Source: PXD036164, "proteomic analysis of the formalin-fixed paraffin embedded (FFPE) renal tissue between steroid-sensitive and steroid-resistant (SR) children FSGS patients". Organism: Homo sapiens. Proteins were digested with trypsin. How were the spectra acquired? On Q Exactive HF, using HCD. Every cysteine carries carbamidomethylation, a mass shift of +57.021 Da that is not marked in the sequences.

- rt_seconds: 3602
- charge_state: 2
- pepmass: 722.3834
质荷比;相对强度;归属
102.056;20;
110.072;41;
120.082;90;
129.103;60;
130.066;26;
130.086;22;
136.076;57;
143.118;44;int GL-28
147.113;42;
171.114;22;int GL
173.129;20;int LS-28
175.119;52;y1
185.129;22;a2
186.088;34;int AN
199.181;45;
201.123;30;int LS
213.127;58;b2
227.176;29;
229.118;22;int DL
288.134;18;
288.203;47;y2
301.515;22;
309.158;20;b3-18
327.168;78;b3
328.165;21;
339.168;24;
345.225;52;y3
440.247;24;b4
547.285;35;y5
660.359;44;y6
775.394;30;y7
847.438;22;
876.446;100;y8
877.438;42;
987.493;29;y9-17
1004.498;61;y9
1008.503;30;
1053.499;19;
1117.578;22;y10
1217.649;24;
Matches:
1) (+27.99)-IANLQTDLSDGLR [80%]
2) another sequence or form [20%]
Precursor neutral mass: 1442.752 Da